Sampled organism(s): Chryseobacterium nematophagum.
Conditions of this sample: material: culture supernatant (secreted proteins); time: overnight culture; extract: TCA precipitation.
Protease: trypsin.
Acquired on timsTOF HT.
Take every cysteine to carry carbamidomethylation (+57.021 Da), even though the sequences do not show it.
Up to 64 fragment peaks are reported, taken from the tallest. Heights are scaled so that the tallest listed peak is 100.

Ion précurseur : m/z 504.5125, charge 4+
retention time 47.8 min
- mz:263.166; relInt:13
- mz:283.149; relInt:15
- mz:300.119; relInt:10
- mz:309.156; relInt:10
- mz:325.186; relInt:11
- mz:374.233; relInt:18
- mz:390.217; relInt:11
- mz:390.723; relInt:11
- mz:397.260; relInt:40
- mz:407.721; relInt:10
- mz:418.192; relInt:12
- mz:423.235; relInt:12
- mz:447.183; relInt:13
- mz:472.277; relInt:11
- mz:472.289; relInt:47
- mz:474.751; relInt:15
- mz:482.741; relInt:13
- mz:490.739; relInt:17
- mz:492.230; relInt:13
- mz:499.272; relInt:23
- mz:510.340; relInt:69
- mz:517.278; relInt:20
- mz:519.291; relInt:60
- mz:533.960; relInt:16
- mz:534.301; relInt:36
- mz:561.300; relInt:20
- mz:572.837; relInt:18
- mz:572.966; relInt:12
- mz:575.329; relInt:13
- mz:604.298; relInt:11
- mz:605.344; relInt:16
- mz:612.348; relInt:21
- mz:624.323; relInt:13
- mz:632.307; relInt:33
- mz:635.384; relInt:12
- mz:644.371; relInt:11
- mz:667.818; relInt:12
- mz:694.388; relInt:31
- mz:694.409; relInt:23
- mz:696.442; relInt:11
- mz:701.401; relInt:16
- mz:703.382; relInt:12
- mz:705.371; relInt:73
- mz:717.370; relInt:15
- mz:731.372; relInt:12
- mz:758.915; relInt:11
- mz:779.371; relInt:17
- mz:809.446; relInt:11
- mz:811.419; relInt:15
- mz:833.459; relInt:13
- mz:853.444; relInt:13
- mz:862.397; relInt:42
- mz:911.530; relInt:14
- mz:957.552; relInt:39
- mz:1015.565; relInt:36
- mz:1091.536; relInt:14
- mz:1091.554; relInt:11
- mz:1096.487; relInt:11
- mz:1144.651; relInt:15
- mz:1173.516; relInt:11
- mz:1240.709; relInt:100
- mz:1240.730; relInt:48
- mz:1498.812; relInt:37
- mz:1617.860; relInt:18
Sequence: YFSTEFPKGDFSVLLHK [99%]
Elemental formula: C97H139N21O26
Theoretical neutral mass: 2014.0200 Da
Error: +0.4 ppm
Intensity explained: 34%
Backbone bonds with an ion: 8 of 16
Precursor neutral mass: 2014.021 Da
Explained peaks: 397.260 y3 | 510.340 y4 | 696.442 y6 | 1015.565 y9 | 1240.709 y11 | 694.388 y12 2+ | 758.915 y13 2+ | 1617.860 y14 | 809.446 y14 2+ | 499.272 y9-H2O 2+ | 612.348 y11-NH3 2+ | 1498.812 y13-H2O | 492.230 b8-NH3 2+ | 283.149 a2 | 632.307 PKGDFS internal